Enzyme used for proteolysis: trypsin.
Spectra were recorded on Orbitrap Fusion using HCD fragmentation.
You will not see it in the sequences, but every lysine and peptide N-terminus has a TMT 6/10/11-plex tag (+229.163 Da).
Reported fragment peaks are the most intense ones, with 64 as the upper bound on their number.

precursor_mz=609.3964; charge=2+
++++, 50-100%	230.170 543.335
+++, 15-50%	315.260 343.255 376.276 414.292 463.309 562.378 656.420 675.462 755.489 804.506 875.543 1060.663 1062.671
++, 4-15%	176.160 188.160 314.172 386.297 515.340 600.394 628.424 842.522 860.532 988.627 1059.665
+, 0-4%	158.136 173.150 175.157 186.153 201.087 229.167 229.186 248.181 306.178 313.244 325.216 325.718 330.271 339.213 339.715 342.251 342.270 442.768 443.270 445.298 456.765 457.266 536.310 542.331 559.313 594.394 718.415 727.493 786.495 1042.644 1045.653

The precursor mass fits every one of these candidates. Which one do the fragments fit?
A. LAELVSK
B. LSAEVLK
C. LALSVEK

The answer is LAELVSK, option A. The number of matched b and y ions is 12 for A, 4 for B and 6 for C.

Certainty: confident, 99%
Labelled peaks:
- 201.087: internal AE
- 230.170: cleaved tag
- 314.172: internal AEL
- 315.260: a1
- 343.255: b1
- 376.276: y1
- 386.297: a2
- 414.292: b2
- 445.298: y2-H2O
- 463.309: y2
- 515.340: a3
- 543.335: b3
- 562.378: y3
- 600.394: prec-H2O²⁺
- 628.424: a4
- 656.420: b4
- 675.462: y4
- 727.493: a5
- 755.489: b5
- 786.495: y5-H2O
- 804.506: y5
- 842.522: b6
- 875.543: y6